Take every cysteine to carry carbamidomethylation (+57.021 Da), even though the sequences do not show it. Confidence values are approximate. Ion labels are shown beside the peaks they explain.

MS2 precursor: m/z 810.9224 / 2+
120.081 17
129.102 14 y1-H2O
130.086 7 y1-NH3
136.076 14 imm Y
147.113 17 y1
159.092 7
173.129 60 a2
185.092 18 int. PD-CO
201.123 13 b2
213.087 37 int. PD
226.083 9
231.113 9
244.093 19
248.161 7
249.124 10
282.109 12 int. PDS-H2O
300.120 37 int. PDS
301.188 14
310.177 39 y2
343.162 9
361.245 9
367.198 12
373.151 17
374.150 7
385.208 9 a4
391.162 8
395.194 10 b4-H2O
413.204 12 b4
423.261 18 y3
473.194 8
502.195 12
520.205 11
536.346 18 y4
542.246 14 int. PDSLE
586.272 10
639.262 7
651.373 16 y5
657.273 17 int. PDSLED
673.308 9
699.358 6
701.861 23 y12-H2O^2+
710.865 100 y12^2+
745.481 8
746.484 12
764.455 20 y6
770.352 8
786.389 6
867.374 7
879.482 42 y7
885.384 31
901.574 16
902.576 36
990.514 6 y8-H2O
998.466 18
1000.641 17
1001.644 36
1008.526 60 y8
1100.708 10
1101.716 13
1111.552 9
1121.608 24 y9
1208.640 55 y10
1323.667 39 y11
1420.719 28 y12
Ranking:
* SLPDSLEDIDIIYK - firm
Elemental formula: C73H117N15O26
Theoretical neutral mass: 1619.8294 Da
Error: +0.5 ppm
Share of listed intensity explained: 64%
Bond coverage: 12 of 13
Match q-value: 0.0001
From protein: Canalicular multispecific organic anion transporter 1 (KIW84_013641, A0A9D5GY39)
Species: Pisum sativum
Observed mass: 1619.830 Da

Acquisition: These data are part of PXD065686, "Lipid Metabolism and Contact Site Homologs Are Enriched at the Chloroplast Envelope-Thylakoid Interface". The specimen is from Lathyrus oleraceus. Experimental condition: material: chloroplast membrane fraction; extract: sucrose gradient membrane fraction, in-gel tryptic digest. Proteins were digested with trypsin. Which instrument? Orbitrap Eclipse.